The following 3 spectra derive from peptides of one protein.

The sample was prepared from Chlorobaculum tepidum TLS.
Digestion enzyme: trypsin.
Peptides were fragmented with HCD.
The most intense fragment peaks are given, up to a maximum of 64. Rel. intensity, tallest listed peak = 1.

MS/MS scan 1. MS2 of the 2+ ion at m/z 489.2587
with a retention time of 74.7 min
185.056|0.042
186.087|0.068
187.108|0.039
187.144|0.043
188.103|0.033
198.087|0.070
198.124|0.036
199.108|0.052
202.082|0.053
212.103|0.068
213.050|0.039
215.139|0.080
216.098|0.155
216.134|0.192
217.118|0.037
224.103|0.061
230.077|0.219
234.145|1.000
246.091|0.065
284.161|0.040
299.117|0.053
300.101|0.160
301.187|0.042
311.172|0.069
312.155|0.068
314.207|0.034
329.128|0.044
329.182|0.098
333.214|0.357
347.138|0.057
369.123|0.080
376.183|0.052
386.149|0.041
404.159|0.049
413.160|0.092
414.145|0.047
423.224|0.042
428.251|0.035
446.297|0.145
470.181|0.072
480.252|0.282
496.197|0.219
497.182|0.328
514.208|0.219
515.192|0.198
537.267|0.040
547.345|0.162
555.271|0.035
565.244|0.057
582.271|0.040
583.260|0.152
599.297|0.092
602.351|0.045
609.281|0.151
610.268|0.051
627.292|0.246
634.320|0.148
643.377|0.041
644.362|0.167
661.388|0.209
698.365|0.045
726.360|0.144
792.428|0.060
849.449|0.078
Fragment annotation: 234.145 -> y(2) +SK, 333.214 -> y(3) +V, 446.297 -> y(4) +L, 547.345 -> y(5) +T, 661.388 -> y(6) +N, 792.428 -> y(7) +M, 849.449 -> y(8) +G, 186.087 -> b(2) +QG, 216.134 -> y(2)-H2O, 217.118 -> y(2)-NH3, 215.139 -> y(4)-NH3²⁺, 643.377 -> y(6)-H2O, 644.362 -> y(6)-NH3, 299.117 -> b(3)-H2O, 300.101 -> b(3)-NH3, 413.160 -> b(4)-H2O, 414.145 -> b(4)-NH3, 514.208 -> b(5)-H2O, 515.192 -> b(5)-NH3, 627.292 -> b(6)-H2O, 726.360 -> b(7)-H2O, 480.252 -> prec-H2O²⁺, 187.108 -> internal VS, 188.103 -> internal NT-CO, 198.087 -> internal NT-H2O, 216.098 -> internal NT, 246.091 -> internal MN, 311.172 -> internal NTL-H2O, 314.207 -> internal TLV, 329.128 -> internal MNT-H2O, 329.182 -> internal NTL, 347.138 -> internal MNT, 404.159 -> internal GMNT, 428.251 -> internal NTLV
Likeliest peptide: QGMNTLVSK, probability 99%

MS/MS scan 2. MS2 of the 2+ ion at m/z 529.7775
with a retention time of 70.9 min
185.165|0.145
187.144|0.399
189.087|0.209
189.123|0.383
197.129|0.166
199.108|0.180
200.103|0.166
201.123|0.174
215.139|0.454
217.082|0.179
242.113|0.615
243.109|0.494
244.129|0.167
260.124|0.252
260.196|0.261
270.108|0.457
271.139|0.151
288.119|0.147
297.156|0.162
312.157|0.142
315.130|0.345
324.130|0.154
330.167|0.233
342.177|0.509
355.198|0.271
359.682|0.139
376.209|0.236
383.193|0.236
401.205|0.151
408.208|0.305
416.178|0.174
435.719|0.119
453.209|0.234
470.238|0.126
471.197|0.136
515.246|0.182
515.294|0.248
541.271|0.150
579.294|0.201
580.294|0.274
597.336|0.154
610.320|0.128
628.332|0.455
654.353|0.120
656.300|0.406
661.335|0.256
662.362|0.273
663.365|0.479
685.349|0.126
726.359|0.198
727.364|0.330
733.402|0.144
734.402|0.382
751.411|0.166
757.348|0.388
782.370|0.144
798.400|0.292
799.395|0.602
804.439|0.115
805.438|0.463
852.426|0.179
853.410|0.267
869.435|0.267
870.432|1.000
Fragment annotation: 189.123 -> y(2) +VA, 215.139 -> b(2) +LT, 330.167 -> b(3) +D, 401.205 -> b(4) +A, 628.332 -> b(6) +QV, 685.349 -> b(7) +G, 799.395 -> b(8) +N, 870.432 -> b(9) +A, 197.129 -> b(2)-H2O, 312.157 -> b(3)-H2O, 383.193 -> b(4)-H2O, 610.320 -> b(6)-H2O, 782.370 -> b(8)-NH3, 852.426 -> b(9)-H2O, 853.410 -> b(9)-NH3, 187.144 -> a(2), 243.109 -> internal GNA, 270.108 -> internal TDA-H2O, 271.139 -> internal VGN, 288.119 -> internal TDA, 315.130 -> internal DAQ, 342.177 -> internal VGNA, 416.178 -> internal TDAQ
Likeliest peptide: LTDAQVGNAVA, probability 99%

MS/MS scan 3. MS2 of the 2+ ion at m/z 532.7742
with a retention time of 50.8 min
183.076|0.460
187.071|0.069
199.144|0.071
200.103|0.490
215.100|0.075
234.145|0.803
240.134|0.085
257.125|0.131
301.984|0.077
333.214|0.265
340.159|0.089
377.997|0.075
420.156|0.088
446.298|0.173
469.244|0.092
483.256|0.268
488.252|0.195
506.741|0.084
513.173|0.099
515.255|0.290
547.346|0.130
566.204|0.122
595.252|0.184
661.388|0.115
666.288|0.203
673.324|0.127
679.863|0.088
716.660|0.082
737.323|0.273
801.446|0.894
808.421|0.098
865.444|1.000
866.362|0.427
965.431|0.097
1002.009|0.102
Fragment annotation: 234.145 -> y(2) +SK, 333.214 -> y(3) +V, 446.298 -> y(4) +L, 547.346 -> y(5) +T, 661.388 -> y(6) +N, 808.421 -> y(7) +M[+15.9949], 865.444 -> y(8) +G, 200.103 -> b(2) +AQ, 257.125 -> b(3) +G, 801.446 -> y(8)-CH4SO, 488.252 -> y(9)-H2O²⁺, 183.076 -> b(2)-NH3, 340.159 -> b(4)-CH4SO, 420.156 -> internal GM[+15.9949]NT
Likeliest peptide: AQGM[+15.9949]NTLVSK, probability 99%

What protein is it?
Cytochrome c-555 (CT0075, Q8KG93).

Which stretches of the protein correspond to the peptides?
AQGMNTLVSK (61-70), QGMNTLVSK (62-70), LTDAQVGNAVA (91-101).

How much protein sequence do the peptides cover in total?
Together they cover 21 out of 108 residues (19%).